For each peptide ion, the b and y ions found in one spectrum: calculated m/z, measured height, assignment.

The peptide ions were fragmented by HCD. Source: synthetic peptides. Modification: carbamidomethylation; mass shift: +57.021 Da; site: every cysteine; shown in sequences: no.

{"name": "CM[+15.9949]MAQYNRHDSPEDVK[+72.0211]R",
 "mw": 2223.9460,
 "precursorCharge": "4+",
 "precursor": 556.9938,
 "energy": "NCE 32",
 "productMz": [175.119,237.655,240.129,375.235,408.217,451.733,474.303,589.330,596.287,639.967,655.826,684.285,688.979,712.847,718.373,794.379,815.426,818.819,858.408,902.458,959.447,1017.485],
 "intensity": [90.2,9.3,7.7,37.1,100.0,6.2,47.5,88.4,22.9,14.9,8.7,2.3,8.9,2.4,38.6,20.9,52.3,1.6,25.0,6.0,1.3,3.3],
 "ion": ["y1","y3++","y5+++","y2","y6++","y7++","y3","y4","y14+++","y15+++","y10++","b16+++","y16+++","y11++","y5","y12++","y6","b13++","y13++","y7","y15++","y8"]}

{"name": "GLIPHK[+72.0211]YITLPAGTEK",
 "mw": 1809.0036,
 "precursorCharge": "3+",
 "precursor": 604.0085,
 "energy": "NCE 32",
 "productMz": [147.113,171.113,284.197,301.661,358.203,377.203,381.250,434.225,441.248,505.262,602.314,715.388,715.398,718.425,763.914,816.446,881.488,929.530,1092.594,1095.620,1208.704,1292.710,1429.769],
 "intensity": [74.0,36.1,9.6,56.3,2.9,29.7,19.0,16.5,4.8,23.7,100.0,36.4,36.4,10.0,17.7,26.6,14.5,11.8,12.1,12.9,1.8,2.4,1.8],
 "ion": ["y1","b2","b3","y6++","y7++","y3","b4","y4","b7++","y5","y6","y12++","y7","b6","y13++","y8","b7","y9","y10","b9","b10","y11","y12"]}

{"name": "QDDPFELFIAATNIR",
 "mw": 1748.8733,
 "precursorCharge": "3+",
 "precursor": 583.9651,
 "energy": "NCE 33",
 "productMz": [175.119,244.093,288.203,359.120,402.246,456.173,503.294,574.327,574.331,603.241,645.368,732.284,758.452,845.368,905.520,992.436,1018.604],
 "intensity": [7.6,2.8,3.6,4.9,5.2,2.7,21.8,48.3,48.3,4.4,100.0,25.7,39.0,31.3,13.1,16.6,2.2],
 "ion": ["y1","b2","y2","b3","y3","b4","y4","y10++","y5","b5","y6","b6","y7","b7","y8","b8","y9"]}

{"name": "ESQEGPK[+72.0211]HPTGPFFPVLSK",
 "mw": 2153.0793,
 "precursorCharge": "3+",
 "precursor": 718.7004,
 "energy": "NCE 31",
 "productMz": [147.113,217.082,234.145,345.140,345.713,347.229,419.247,446.297,467.773,474.183,531.205,543.350,595.334,628.257,663.864,690.419,732.841,763.922,812.448,828.373,837.487,840.959,905.480,934.540,965.432,969.510,991.561,1013.026,1062.485,1092.609,1189.662,1220.554,1326.720],
 "intensity": [37.5,63.3,30.2,10.7,0.7,34.5,7.2,5.0,11.8,5.0,2.9,58.3,19.5,0.9,5.1,13.1,0.5,5.6,27.9,0.9,6.7,55.8,17.2,11.8,3.6,4.7,100.0,1.4,1.1,8.7,49.6,2.5,1.6],
 "ion": ["y1","b2","y2","b3","y6++","y3","y7++","y4","y8++","b4","b5","y5","y11++","b6","y12++","y6","b13++","y13++","y14++","b7","y7","y15++","y16++","y8","b8","y17++","y9","y18++","b9","y10","y11","b11","y12"]}

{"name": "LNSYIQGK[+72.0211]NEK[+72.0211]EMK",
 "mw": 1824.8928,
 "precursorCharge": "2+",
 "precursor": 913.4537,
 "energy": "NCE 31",
 "productMz": [147.113,228.134,278.153,315.166,407.196,478.230,591.314,607.312,674.842,736.355,850.398,856.912,1050.514,1107.535,1219.595,1235.594,1348.678,1511.741,1598.773],
 "intensity": [39.1,27.3,9.5,47.4,18.3,24.0,18.4,21.4,3.3,13.8,58.4,3.5,9.2,100.0,17.2,49.8,10.9,5.3,8.3],
 "ion": ["y1","b2","y2","b3","y3","b4","b5","y4","y10++","y5","y6","y13++","y7","y8","b10","y9","y10","y11","y12"]}

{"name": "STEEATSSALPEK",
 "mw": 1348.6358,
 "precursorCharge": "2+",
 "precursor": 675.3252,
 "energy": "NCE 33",
 "productMz": [147.113,189.087,276.155,318.130,373.208,447.172,486.292,518.209,557.329,619.257,644.361,731.393,793.321,832.441,864.358,903.478,1032.521,1074.495,1161.563],
 "intensity": [33.4,16.6,7.7,6.2,100.0,7.8,12.7,2.1,4.2,1.4,14.8,22.3,1.3,33.5,1.4,29.4,21.0,2.8,13.2],
 "ion": ["y1","b2","y2","b3","y3","b4","y4","b5","y5","b6","y6","y7","b8","y8","b9","y9","y10","b11","y11"]}

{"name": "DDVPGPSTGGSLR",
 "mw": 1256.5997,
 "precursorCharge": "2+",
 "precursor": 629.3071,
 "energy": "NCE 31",
 "productMz": [175.119,231.061,288.203,330.130,387.709,416.220,427.182,432.257,464.746,484.204,489.278,590.326,677.358,774.410,831.432,883.379,928.485,1027.553,1083.495],
 "intensity": [71.0,28.7,12.5,3.8,28.1,2.9,2.7,2.2,100.0,8.8,9.3,7.9,3.6,14.4,21.9,0.7,63.7,0.3,0.4],
 "ion": ["y1","b2","y2","b3","y8++","y9++","b4","y4","y10++","b5","y5","y6","y7","y8","y9","b10","y10","y11","b12"]}

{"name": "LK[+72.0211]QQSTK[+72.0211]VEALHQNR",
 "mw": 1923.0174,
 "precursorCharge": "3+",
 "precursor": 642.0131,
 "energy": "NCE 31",
 "productMz": [175.119,277.643,289.162,314.207,329.182,417.220,442.266,554.279,583.817,634.341,657.357,667.363,677.857,738.401,741.887,758.404,805.916,818.439,867.443,1057.589,1166.628,1354.707],
 "intensity": [67.2,10.0,25.3,100.0,6.0,40.2,7.3,46.9,10.1,8.9,4.5,20.9,11.0,45.4,32.2,12.9,56.4,6.8,45.9,2.8,6.1,21.7],
 "ion": ["y1","y4++","y2","b2","b5++","y3","b3","y4","y9++","y10++","b5","y5","y11++","y6","y12++","b6","y13++","b13++","y7","b8","y9","y11"]}

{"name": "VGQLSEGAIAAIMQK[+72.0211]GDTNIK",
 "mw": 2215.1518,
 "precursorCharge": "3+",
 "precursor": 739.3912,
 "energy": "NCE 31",
 "productMz": [147.113,260.197,285.156,374.240,398.240,424.230,475.287,485.272,553.779,590.314,614.314,647.336,671.336,681.358,742.373,847.452,855.457,926.494,975.511,997.531,1035.530,1106.551,1110.615,1219.635,1361.709,1474.793],
 "intensity": [22.5,16.2,32.7,13.4,12.3,14.6,18.4,11.4,8.5,10.1,1.6,100.0,5.0,6.2,18.6,44.5,26.7,18.4,37.0,27.3,1.8,44.5,8.1,8.0,3.6,1.9],
 "ion": ["y1","y2","b3","y3","b4","y7++","y4","b5","y9++","y5","b6","y6","b7","y12++","b8","y7","b9","b10","y8","b11","b20++","y9","b12","y10","y12","y13"]}

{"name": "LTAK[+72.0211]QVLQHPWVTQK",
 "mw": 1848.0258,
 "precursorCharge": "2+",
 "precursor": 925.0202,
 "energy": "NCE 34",
 "productMz": [147.113,215.139,275.171,376.219,475.287,486.292,614.351,661.367,713.419,758.420,817.954,826.503,868.478,895.478,954.562,1023.537,1091.621,1136.621,1235.690,1363.748,1374.753,1473.821,1634.901],
 "intensity": [21.9,28.8,14.0,56.5,16.2,17.7,11.2,13.0,17.0,100.0,4.7,4.7,6.9,32.7,5.1,6.5,15.2,31.3,34.9,18.2,5.7,7.9,4.4],
 "ion": ["y1","b2","y2","y3","y4","b4","b5","y5","b6","y6","y13++","b7","y14++","y7","b8","y8","b9","y9","y10","y11","b11","b12","y13"]}